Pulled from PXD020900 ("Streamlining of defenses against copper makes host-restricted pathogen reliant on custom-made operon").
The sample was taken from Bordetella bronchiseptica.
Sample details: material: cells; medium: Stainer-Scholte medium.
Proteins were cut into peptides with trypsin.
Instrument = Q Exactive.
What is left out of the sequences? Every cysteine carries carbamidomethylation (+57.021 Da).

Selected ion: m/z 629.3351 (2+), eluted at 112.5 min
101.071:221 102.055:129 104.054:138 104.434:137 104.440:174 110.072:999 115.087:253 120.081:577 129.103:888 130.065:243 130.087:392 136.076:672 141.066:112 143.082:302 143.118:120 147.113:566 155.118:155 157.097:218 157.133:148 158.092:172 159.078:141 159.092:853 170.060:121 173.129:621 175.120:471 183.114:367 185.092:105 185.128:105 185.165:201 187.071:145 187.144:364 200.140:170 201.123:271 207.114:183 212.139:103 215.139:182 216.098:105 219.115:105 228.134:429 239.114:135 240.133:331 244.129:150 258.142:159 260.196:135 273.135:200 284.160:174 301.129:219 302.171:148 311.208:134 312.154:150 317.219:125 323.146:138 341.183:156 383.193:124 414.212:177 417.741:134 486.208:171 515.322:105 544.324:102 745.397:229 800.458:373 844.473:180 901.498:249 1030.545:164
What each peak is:
ion	m/z
immonium H	110.07
y1-H2O	129.10
y1-NH3	130.09
immonium Y	136.08
y1	147.11
immonium W	159.09
a2	200.14
b2	228.13
y2	260.20
internal NAH	323.15
b3	414.21
internal NAHY	486.21
y6	745.40
y7	844.47
y8	1030.55
Proposed sequence: LNWVNAHYIK
Assignment confidence: 90%
PTMs: none; Elemental formula: C60H88N16O14; Mass error: -8.7 ppm; Cleavages seen: 5 of 9; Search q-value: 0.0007